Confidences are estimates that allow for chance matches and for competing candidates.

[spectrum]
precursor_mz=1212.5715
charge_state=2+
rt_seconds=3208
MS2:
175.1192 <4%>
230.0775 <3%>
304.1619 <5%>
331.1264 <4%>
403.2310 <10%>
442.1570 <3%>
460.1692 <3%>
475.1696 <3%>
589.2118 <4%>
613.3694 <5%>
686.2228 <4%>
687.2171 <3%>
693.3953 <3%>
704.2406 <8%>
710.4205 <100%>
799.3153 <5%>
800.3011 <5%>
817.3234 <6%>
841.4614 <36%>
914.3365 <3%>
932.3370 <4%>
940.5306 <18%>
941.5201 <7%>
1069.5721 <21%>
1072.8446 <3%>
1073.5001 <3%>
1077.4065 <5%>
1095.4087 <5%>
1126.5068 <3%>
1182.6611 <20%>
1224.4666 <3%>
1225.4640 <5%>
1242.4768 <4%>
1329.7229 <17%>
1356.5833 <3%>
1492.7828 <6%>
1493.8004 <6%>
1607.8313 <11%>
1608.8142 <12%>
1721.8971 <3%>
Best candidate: DNTEEDIDYFLEVMPPIVER [confident]
Elemental formula: C107H162N24O38S; Theoretical neutral mass: 2423.1203 Da; Mass error: +3.4 ppm; Intensity explained: 90%; Backbone bonds with an ion: 17 of 19; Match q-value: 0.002
Explained peaks: 175.12 = y1, 230.08 = b2, 304.16 = y2, 331.13 = b3, 403.23 = y3, 442.16 = b4-H2O, 460.17 = b4, 475.17 = internal TEED, 589.21 = b5, 613.37 = y5, 686.22 = b6-H2O, 687.22 = b6-NH3, 693.40 = y6-NH3, 704.24 = b6, 710.42 = y6, 799.32 = b7-H2O, 800.30 = b7-NH3, 817.32 = b7, 841.46 = y7, 914.34 = b8-H2O, 932.34 = b8, 940.53 = y8, 1069.57 = y9, 1077.41 = b9-H2O, 1095.41 = b9, 1182.66 = y10, 1224.47 = b10-H2O, 1225.46 = b10-NH3, 1242.48 = b10, 1329.72 = y11, 1492.78 = y12, 1607.83 = y13

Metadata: Proteolysis: trypsin. The instrument was Orbitrap Exploris 480, and the fragmentation method was HCD.